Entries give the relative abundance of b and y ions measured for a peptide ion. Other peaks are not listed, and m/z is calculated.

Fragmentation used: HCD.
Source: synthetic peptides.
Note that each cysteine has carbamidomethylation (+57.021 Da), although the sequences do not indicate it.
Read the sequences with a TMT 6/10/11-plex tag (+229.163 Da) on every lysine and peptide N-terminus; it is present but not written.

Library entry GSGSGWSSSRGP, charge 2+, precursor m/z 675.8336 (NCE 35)
116.071	190	y1
173.092	490	y2
287.192	140	b1
374.224	100	b2
416.225	110	y4
431.245	70	b3
518.277	130	b4
575.299	340	b5
589.791	999	b10++
590.289	749	y6
618.302	180	b11++
761.378	320	b6
833.390	120	y8
848.410	310	b7
920.422	90	y9
935.442	210	b8
977.444	170	y10
1022.474	190	b9
1064.476	140	y11

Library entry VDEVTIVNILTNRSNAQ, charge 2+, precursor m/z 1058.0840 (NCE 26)
329.239	357	b1
444.266	999	b2
573.308	392	b3
575.290	71	y5
672.377	500	b4
689.333	107	y6
773.424	285	b5
790.380	285	y7
848.993	214	b13++
886.508	500	b6
892.509	143	b14++
903.464	321	y8
949.531	250	b15++
985.049	820	b16++
985.577	999	b7
1016.548	107	y9
1099.620	143	b8
1130.591	428	y10
1212.704	214	b9
1229.660	392	y11
1325.788	178	b10
1342.744	107	y12
1443.791	214	y13
1542.860	107	y14
1671.902	214	y15
1786.929	71	y16

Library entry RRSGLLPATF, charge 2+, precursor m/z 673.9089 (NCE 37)
166.086	689	y1
267.134	999	y2
338.171	86	y3
386.271	844	b1
400.259	482	b5++
435.224	689	y4
456.801	706	b6++
505.327	655	b7++
540.846	706	b8++
542.372	138	b2
548.308	121	y5
591.369	620	b9++
686.426	138	b4
799.510	224	b5
912.594	310	b6
961.547	310	y9
1080.684	172	b8

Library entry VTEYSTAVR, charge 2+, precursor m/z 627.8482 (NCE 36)
175.119	999	y1
274.187	50	y2
329.239	350	b1
345.224	50	y3
430.286	110	b2
446.272	50	y4
533.304	110	y5
559.329	559	b3
696.367	410	y6
722.392	360	b4
809.424	290	b5
825.410	190	y7
910.472	430	b6
926.458	919	y8
981.509	549	b7
1080.578	290	b8

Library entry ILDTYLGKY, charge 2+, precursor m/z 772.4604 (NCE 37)
343.254	709	b1
456.338	300	b2
539.339	190	y2
571.365	999	b3
596.361	609	y3
672.413	340	b4
681.924	190	b8++
709.445	360	y4
835.476	370	b5
872.508	200	y5
948.560	240	b6
973.556	450	y6
1005.582	120	b7
1088.583	230	y7
1201.667	380	y8

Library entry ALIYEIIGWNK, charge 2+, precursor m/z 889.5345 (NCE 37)
301.207	639	b1
376.276	320	y1
414.291	999	b2
490.319	390	y2
527.375	749	b3
676.398	230	y3
690.439	310	b4
733.419	759	y4
819.481	899	b5
846.503	440	y5
932.565	539	b6
959.588	240	y6
1045.650	230	b7
1088.630	180	y7
1102.671	170	b8
1251.693	310	y8
1288.750	30	b9
1364.778	120	y9
1402.793	30	b10
1477.862	70	y10

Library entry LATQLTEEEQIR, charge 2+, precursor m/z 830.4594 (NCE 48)
175.119	909	y1
288.203	170	y2
343.254	999	b1
414.291	609	b2
416.262	260	y3
515.339	360	b3
545.304	190	y4
573.293	10	y9++
643.398	509	b4
674.347	110	y5
756.482	140	b5
803.389	30	y6
857.529	50	b6
904.437	30	y7
986.572	40	b7
1017.521	30	y8
1115.615	30	b8
1246.627	20	y10
1317.664	20	y11

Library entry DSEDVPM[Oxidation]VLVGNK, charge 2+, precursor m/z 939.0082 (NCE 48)
345.197	220	b1
376.276	110	y1
432.229	90	b2
490.319	50	y2
547.340	160	y3
561.272	160	b3
646.409	70	y4
676.299	999	b4
759.493	30	y5
775.367	150	b5
858.561	20	y6
872.420	30	b6

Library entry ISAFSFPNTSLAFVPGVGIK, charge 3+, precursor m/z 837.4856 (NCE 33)
343.254	20	b1
376.276	150	y1
400.266	190	y6++
449.800	30	y7++
489.360	50	y2
501.323	30	b3
546.381	230	y3
645.450	40	y4
648.392	70	b4
702.471	70	y5
735.424	110	b5
799.524	999	y6
882.492	440	b6
898.592	60	y7
1045.661	50	y8
1093.588	40	b8
1116.698	40	y9
1194.636	20	b9
1281.668	20	b10
1394.752	20	b11
1465.789	30	b12

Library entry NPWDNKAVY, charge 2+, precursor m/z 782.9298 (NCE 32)
344.213	999	b1
441.266	70	b2
607.340	290	b6++
611.327	60	y8++
627.345	90	b3
642.859	669	b7++
692.393	669	b8++
709.445	90	y4
742.372	599	b4
823.488	599	y5
856.415	60	b5
938.514	170	y6
1124.594	80	y7
1221.646	759	y8

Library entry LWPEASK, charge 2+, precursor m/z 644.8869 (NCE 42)
343.254	999	b1
376.276	180	y1
380.724	30	y5++
463.308	200	y2
529.334	270	b2
534.345	250	y3
663.387	80	y4
755.429	40	b4
760.440	579	y5
826.466	20	b5
946.520	110	y6